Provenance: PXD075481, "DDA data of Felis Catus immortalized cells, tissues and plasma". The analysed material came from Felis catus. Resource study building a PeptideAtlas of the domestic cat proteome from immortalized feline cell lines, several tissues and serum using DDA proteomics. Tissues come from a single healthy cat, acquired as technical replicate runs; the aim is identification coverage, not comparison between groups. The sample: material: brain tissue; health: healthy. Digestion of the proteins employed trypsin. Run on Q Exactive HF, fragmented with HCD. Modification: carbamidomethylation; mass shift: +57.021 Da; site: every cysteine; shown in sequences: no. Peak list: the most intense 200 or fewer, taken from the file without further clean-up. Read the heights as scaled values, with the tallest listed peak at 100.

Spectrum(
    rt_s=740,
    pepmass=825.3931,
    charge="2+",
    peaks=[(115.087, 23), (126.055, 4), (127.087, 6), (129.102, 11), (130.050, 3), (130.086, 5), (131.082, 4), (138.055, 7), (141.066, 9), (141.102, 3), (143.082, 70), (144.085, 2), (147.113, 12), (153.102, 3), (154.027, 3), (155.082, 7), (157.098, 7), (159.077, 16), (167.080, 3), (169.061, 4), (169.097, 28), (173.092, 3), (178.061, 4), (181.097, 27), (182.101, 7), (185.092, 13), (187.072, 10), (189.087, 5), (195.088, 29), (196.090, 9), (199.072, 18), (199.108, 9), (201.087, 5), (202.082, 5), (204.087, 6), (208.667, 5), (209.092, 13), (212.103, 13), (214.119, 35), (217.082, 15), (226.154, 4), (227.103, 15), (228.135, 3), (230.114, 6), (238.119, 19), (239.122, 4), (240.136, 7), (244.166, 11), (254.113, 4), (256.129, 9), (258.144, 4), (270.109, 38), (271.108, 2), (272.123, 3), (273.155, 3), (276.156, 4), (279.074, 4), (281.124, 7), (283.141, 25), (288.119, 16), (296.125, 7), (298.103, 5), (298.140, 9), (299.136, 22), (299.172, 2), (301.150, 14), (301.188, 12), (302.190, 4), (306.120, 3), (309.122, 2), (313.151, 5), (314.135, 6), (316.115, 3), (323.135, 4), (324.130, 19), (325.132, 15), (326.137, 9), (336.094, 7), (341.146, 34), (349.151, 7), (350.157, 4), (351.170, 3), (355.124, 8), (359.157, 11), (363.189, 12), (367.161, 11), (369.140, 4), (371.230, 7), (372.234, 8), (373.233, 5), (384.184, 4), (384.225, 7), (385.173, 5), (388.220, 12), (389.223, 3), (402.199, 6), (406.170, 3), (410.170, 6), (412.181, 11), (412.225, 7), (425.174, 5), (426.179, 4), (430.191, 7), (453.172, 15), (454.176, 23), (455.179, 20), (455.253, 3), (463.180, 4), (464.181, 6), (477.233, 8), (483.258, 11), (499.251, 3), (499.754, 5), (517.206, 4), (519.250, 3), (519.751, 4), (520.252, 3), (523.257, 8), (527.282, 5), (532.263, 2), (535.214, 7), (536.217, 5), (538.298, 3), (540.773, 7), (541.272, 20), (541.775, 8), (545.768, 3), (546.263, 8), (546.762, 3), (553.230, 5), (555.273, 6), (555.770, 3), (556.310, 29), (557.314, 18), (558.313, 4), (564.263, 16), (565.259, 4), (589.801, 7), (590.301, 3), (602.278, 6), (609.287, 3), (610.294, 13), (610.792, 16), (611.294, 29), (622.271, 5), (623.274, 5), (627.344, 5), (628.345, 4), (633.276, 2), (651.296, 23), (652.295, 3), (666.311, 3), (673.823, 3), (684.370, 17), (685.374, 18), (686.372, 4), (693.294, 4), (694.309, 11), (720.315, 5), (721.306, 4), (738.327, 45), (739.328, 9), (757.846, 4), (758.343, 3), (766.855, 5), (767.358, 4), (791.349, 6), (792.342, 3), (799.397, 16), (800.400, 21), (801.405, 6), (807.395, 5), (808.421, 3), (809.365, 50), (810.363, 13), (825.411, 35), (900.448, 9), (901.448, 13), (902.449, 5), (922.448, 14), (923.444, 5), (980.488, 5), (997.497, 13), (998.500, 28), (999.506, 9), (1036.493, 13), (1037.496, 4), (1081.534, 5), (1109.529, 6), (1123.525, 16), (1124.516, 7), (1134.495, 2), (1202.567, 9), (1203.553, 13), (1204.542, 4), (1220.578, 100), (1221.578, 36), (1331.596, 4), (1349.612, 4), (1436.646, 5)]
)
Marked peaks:
147.113  y1 +K
276.156  y2 +E
363.189  y3 +S
477.233  y4 +N
564.263  y5 +S
651.296  y6 +S
738.327  y7 +S
809.365  y8 +A
922.448  y9 +L
1036.493  y10 +N
1123.525  y11 +S
1220.578  y12 +P
610.792  y12(2+)
1349.612  y13 +E
1436.646  y14 +S
143.082  b2 +AA
214.119  b3 +A
301.150  b4 +S
430.191  b5 +E
129.102  y1-18
130.086  y1-17
258.144  y2-18
720.315  y7-18
721.306  y7-17
791.349  y8-18
792.342  y8-17
1202.567  y12-18
1203.553  y12-17
602.278  y12-17(2+)
666.311  y13-18(2+)
283.141  b4-18
412.181  b5-18
115.087  a2
273.155  a4
402.199  a5
212.103  internal AAS-18
230.114  internal AAS
270.109  internal ASE-18
281.124  internal PSN-18
288.119  internal ASE
296.125  internal SEP-18
299.136  internal PSN
299.172  internal NLA
314.135  internal SEP
359.157  internal AASE
385.173  internal ASEP
483.258  internal PSNLA
144.085  b2 isotope
652.295  y6 isotope
739.328  y7 isotope
810.363  y8 isotope
923.444  y9 isotope
1037.496  y10 isotope
1221.578  y12 isotope
Proposed sequence: AAASEPSNLASSSNSEK, probability 99%
Modifications: none
Formula: C65H108N20O30
Mass error: +10.7 ppm
Share of listed intensity explained: 40%
Bonds covered: 15 of 16
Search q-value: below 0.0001
Source protein: UBX domain-containing protein 4 (UBXN4, A0ABI7ZAM2)
Protein's organism: Felis catus
Neutral mass: 1648.772 Da
Order taken from the database: none